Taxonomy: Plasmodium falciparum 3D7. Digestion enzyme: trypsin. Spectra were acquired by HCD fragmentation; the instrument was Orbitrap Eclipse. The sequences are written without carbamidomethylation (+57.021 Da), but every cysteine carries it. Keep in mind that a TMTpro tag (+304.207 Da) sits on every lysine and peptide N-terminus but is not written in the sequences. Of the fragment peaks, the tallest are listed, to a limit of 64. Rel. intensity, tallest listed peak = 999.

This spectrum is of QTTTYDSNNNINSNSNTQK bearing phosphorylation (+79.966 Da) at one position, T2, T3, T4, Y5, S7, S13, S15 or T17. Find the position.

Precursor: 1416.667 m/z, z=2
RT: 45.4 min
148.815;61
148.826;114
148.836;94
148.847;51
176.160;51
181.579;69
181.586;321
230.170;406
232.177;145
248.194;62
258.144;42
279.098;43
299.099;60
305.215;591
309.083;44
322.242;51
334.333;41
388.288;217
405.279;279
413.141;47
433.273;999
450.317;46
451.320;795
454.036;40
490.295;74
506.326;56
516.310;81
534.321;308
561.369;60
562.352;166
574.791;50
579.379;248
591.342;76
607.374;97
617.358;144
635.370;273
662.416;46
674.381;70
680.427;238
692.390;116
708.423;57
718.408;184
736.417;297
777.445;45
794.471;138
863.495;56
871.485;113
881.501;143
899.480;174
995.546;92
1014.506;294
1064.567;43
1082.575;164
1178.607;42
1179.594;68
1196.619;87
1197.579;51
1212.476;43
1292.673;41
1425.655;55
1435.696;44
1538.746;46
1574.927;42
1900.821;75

Ion evidence (b5+ at 899.480 and b6+ at 1014.506) fits S7, not Y5. Modification at S7 explains b4+ at 736.417, b5+ at 899.480 and b6+ at 1014.506; modification at T4 does not. b3+ at 635.370, b4+ at 736.417 and b6+ at 1014.506 can be matched with the modification on S7, but not with it on T3. The modification is assigned to S7: QTTTYDS[+79.9663]NNNINSNSNTQK.

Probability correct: 99%
Peak identities: 451.320 is y1+, 579.379 is y2+, 680.427 is y3+, 794.471 is y4+, 881.501 is y5+, 995.546 is y6+, 1082.575 is y7+, 1196.619 is y8+, 433.273 is b1+, 534.321 is b2+, 635.370 is b3+, 736.417 is b4+, 899.480 is b5+, 1014.506 is b6+, 561.369 is y2-H2O+, 562.352 is y2-NH3+, 662.416 is y3-H2O+, 777.445 is y4-NH3+, 863.495 is y5-H2O+, 1064.567 is y7-H2O+, 1178.607 is y8-H2O+, 1179.594 is y8-NH3+, 1292.673 is y9-NH3+, 516.310 is b2-H2O+, 617.358 is b3-H2O+, 718.408 is b4-H2O+, 1197.579 is b8-H3PO4+, 1425.655 is b10-H3PO4+, 1538.746 is b11-H3PO4+, 405.279 is a1+, 506.326 is a2+, 607.374 is a3+, 708.423 is a4+, 871.485 is a5+, 279.098 is int. YD, 305.215 is tag ion